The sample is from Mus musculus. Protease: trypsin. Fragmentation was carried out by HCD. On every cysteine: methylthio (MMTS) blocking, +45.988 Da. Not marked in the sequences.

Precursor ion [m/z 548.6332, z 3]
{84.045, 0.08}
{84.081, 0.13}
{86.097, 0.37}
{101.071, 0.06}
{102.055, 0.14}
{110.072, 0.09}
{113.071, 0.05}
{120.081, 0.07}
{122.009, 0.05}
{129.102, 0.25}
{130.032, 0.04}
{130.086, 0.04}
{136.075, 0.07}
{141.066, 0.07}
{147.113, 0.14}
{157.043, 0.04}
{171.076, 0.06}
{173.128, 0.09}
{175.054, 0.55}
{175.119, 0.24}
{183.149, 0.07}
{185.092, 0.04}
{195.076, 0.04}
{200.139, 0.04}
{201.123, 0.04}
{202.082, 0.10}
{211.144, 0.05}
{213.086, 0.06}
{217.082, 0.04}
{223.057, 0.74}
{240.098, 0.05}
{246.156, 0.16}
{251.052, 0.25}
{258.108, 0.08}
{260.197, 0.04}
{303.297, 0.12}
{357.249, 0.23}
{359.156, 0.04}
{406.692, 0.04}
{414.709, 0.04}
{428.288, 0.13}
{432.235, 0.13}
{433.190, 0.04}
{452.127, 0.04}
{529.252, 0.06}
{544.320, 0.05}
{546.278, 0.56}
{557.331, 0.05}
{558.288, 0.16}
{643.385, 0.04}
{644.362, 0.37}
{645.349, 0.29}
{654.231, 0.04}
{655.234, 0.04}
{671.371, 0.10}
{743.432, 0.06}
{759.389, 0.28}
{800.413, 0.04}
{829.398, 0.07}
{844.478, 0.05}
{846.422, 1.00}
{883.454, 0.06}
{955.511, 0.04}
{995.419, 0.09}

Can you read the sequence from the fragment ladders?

Since the precursor at m/z 548.6332 has charge 3+, its neutral mass is 1642.878 Da.

y ions, from the C-terminus, starting at water plus a proton (19.018):
y1 147.113: +128.095 = K
y2 260.197: +113.084 = L/I
y3 357.249: +97.052 = P
y4 428.288: +71.039 = A
y5 557.331: +129.043 = E
y6 644.362: +87.031 = S
y7 743.432: +99.070 = V
y8 844.478: +101.046 = T
Remaining mass between the last y ion and MH+: 799.41 = an unassigned stretch

Beginning at a proton (1.007), read the b ions from the N-terminus:
b2 200.139: +199.132 = a gap that may be A + K (this step gives no order)
b 558.288: +358.149 = an unassigned stretch
b 671.371: +113.083 = L/I
b 800.413: +129.042 = E

The steps fix [199.132 Da][358.149 Da]LETVSEAPLK, where a mass stands for residues that they leave open. Any L could be I.

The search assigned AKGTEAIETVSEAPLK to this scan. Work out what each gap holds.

AK accounts for the 199.132 gap (calc. 199.132).
GTEA accounts for the 358.149 gap (calc. 358.149).
The whole peptide comes to 1642.878 Da, against 1642.878 measured.

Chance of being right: 0.99
Matched peaks: 84.05 = imm. E-H2O, 84.08 = imm. K-NH3, 86.10 = imm. L/I, 102.06 = imm. E, 120.08 = b3-H2O^2+, 129.10 = y1-H2O, 130.09 = y1-NH3, 147.11 = y1, 200.14 = b2, 260.20 = y2, 357.25 = y3, 359.16 = internal GTEA, 428.29 = y4, 557.33 = y5, 558.29 = b6, 644.36 = y6, 671.37 = b7, 743.43 = y7, 800.41 = b8, 844.48 = y8, 883.45 = b9-H2O, 955.51 = y9-H2O
Looks chimeric with: TCSNVNWAR (2+), giving 175.12 = y1, 246.16 = y2, 251.05 = b2, 432.24 = y3, 452.13 = b4, 546.28 = y4, 645.35 = y5, 759.39 = y6, 846.42 = y7, 995.42 = y8